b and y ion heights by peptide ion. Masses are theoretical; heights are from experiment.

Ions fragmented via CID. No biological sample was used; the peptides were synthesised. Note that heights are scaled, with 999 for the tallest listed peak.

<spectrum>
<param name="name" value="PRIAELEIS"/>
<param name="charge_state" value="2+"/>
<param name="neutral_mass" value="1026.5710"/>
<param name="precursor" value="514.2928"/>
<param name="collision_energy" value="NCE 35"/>
<mass>219.134 254.161 340.708 348.177 367.245 405.229 438.282 461.771 465.766 567.325 680.409 809.452 922.536</mass>
<height>80 10 10 30 20 260 30 999 10 70 80 559 50</height>
<ion>"y2" "b2" "b6^2+" "y3" "b3" "b7^2+" "b4" "b8^2+" "y8^2+" "b5" "b6" "b7" "b8"</ion>
</spectrum>

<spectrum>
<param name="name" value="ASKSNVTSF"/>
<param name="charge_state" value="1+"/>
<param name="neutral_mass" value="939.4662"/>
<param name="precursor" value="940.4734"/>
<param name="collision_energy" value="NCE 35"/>
<mass>287.171 354.166 374.203 453.234 488.246 587.315 654.309 688.362 775.394 782.404 869.436</mass>
<height>40 30 20 40 110 999 90 470 649 430 40</height>
<ion>"b3" "y3" "b4" "y4" "b5" "b6" "y6" "b7" "b8" "y7" "y8"</ion>
</spectrum>

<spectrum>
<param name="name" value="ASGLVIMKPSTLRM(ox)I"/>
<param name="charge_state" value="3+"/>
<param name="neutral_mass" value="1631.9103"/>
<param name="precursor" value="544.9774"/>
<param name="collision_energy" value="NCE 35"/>
<mass>216.098 329.182 400.739 417.231 428.250 481.279 492.781 546.799 603.341 652.875 672.375 709.417 737.928 751.415 781.444 800.470 833.455</mass>
<height>20 170 100 180 290 110 60 10 889 999 50 100 689 40 70 50 120</height>
<ion>"b3" "b4" "b8^2+" "y7^2+" "b5" "y8^2+" "b10^2+" "y9^2+" "y10^2+" "y11^2+" "b7" "y12^2+" "y13^2+" "b14^2+" "y14^2+" "b8" "y7"</ion>
</spectrum>

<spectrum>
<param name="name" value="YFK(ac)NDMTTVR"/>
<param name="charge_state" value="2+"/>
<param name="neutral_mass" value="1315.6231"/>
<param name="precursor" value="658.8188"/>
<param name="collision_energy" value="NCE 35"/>
<mass>274.187 304.165 311.139 355.661 361.679 375.235 471.705 476.283 481.245 503.753 522.229 571.763 577.287 595.287 607.323 710.314 722.350 836.393 841.355 942.403 1006.499 1043.450 1142.519 1153.567</mass>
<height>70 20 170 20 20 220 120 320 749 490 10 30 170 160 280 160 250 999 80 60 769 60 60 20</height>
<ion>"y2" "y5^2+" "b2" "b5^2+" "y6^2+" "y3" "b7^2+" "y4" "b3" "y8^2+" "b8^2+" "b9^2+" "y9^2+" "b4" "y5" "b5" "y6" "y7" "b6" "b7" "y8" "b8" "b9" "y9"</ion>
</spectrum>

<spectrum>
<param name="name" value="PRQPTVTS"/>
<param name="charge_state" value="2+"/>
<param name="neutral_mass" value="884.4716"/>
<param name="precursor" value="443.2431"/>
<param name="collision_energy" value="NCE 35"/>
<mass>207.098 254.161 290.664 306.166 340.198 382.220 390.722 394.717 407.214 479.272 504.266 580.320 632.325 679.389 780.436 788.426</mass>
<height>340 70 50 40 120 999 939 20 20 10 80 140 50 869 100 10</height>
<ion>"y2" "b2" "b5^2+" "y3" "b6^2+" "b3" "b7^2+" "y7^2+" "y4" "b4" "y5" "b5" "y6" "b6" "b7" "y7"</ion>
</spectrum>

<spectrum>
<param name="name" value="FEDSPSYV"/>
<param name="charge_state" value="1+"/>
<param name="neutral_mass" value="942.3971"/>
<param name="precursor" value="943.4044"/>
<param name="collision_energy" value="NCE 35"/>
<mass>277.118 281.150 368.182 392.145 465.234 479.177 552.266 576.230 663.262 667.293 796.336 826.325</mass>
<height>10 40 10 20 799 50 110 50 130 50 50 999</height>
<ion>"b2" "y2" "y3" "b3" "y4" "b4" "y5" "b5" "b6" "y6" "y7" "b7"</ion>
</spectrum>

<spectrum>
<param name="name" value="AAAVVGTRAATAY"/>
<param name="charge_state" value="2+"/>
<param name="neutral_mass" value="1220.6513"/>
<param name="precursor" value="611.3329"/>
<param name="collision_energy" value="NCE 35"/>
<mass>182.081 214.119 253.118 313.187 354.166 399.235 412.255 425.203 434.754 469.277 485.277 496.240 504.777 520.796 540.296 570.325 575.814 652.341 726.426 753.389 797.463 810.410 868.500 909.479 969.548 1040.585</mass>
<height>62 42 166 166 375 42 208 83 104 62 312 104 62 500 104 62 83 62 229 125 187 500 999 291 458 125</height>
<ion>"y1" "b3" "y2" "b4" "y3" "b9^2+" "b5" "y4" "b10^2+" "b6" "b11^2+" "y5" "y10^2+" "b12^2+" "y11^2+" "b7" "y12^2+" "y6" "b8" "y7" "b9" "y8" "b10" "y9" "b11" "b12"</ion>
</spectrum>

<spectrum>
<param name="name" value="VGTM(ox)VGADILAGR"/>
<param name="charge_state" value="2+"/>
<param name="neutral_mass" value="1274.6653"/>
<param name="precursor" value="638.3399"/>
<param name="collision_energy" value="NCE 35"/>
<mass>232.140 258.145 303.178 386.719 405.180 416.262 504.249 509.771 529.346 560.295 561.270 588.806 644.373 715.410 747.334 772.431 860.418 871.500 973.502 1018.535 1044.539 1176.604</mass>
<height>50 10 110 60 100 170 130 100 160 180 30 50 100 130 50 999 50 350 50 50 40 10</height>
<ion>"y2" "b3" "y3" "y8^2+" "b4" "y4" "b5" "y10^2+" "y5" "y11^2+" "b6" "y12^2+" "y6" "y7" "b8" "y8" "b9" "y9" "b10" "y10" "b11" "y12"</ion>
</spectrum>

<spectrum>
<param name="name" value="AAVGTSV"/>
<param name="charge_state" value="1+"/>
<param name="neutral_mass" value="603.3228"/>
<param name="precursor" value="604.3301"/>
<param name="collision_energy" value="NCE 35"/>
<mass>205.118 242.150 299.171 306.166 363.187 400.219 462.256 487.251 533.293</mass>
<height>40 30 30 60 180 529 999 559 20</height>
<ion>"y2" "b3" "b4" "y3" "y4" "b5" "y5" "b6" "y6"</ion>
</spectrum>

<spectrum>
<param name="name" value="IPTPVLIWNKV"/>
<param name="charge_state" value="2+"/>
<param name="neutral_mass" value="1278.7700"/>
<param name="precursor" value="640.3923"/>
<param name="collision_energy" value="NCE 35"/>
<mass>211.144 246.181 312.192 330.197 360.224 484.800 508.313 535.324 546.303 581.853 583.850 621.397 659.388 734.481 772.472 871.540 920.560 968.593 1034.603 1069.641 1162.698 1166.693</mass>
<height>71 71 214 48 95 238 166 357 476 833 999 380 143 547 238 71 143 761 190 309 71 71</height>
<ion>"b2" "y2" "b3" "y5^2+" "y3" "y8^2+" "b5" "y9^2+" "y4" "b10^2+" "y10^2+" "b6" "y5" "b7" "y6" "y7" "b8" "y8" "b9" "y9" "b10" "y10"</ion>
</spectrum>

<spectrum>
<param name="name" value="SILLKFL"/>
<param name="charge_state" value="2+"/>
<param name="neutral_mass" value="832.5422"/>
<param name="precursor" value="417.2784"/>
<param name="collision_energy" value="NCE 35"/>
<mass>201.123 279.170 314.207 317.220 407.265 427.292 520.349 633.433</mass>
<height>999 69 241 172 103 34 276 930</height>
<ion>"b2" "y2" "b3" "y5^2+" "y3" "b4" "y4" "y5"</ion>
</spectrum>

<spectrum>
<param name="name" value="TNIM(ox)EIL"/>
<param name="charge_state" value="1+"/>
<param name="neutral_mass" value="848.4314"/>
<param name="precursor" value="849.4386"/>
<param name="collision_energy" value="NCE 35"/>
<mass>476.217 521.264 605.260 634.348 718.344</mass>
<height>50 30 160 40 999</height>
<ion>"b4" "y4" "b5" "y5" "b6"</ion>
</spectrum>

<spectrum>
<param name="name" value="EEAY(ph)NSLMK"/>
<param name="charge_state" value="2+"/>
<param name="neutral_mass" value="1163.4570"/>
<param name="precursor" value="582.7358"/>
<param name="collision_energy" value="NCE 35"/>
<mass>259.092 278.153 330.130 391.237 418.175 453.693 478.269 518.214 573.159 592.312 687.202 835.342 887.318 906.379 1018.359</mass>
<height>10 130 10 40 10 999 130 20 110 190 20 170 20 130 20</height>
<ion>"b2" "y2" "b3" "y3" "y6^2+" "y7^2+" "y4" "y8^2+" "b4" "y5" "b5" "y6" "b7" "y7" "b8"</ion>
</spectrum>

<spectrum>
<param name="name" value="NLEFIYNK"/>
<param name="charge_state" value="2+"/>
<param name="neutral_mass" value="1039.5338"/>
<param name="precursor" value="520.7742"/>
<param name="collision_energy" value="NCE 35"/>
<mass>228.134 261.156 357.177 407.211 424.219 463.753 504.245 537.303 617.329 684.372 780.393 813.414 894.436 926.498</mass>
<height>400 60 220 30 190 70 130 140 130 559 50 999 30 10</height>
<ion>"b2" "y2" "b3" "y6^2+" "y3" "y7^2+" "b4" "y4" "b5" "y5" "b6" "y6" "b7" "y7"</ion>
</spectrum>